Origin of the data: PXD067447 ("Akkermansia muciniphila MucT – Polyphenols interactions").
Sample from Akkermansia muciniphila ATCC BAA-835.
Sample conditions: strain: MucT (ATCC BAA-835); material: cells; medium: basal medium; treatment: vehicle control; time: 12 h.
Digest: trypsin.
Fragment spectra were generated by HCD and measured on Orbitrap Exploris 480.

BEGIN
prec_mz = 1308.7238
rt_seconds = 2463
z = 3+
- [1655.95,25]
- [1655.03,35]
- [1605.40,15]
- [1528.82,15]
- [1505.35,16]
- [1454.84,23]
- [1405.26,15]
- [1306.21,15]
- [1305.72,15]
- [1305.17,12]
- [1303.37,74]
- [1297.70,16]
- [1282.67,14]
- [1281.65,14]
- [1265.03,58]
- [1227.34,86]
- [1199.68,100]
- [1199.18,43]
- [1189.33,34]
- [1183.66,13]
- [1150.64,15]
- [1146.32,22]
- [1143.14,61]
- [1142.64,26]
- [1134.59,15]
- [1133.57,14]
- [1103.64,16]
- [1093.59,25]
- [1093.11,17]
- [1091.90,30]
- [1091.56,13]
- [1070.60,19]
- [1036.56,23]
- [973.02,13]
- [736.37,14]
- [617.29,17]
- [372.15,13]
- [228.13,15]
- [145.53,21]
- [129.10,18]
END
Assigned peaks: y5 617.29 | b6 736.37 | b10 1281.65 | b17^2+ 1036.56 | b18^2+ 1093.11 | b19^2+ 1142.64 | b20^2+ 1199.18 | y2-H2O 228.13 | b19^2+ isotope 1143.14 | b20^2+ isotope 1199.68
Best match: MTDFKLFQNRPLPQNIKLVLPDKAVTSLVQENIN
Estimated probability: 60%
Not ruled out: none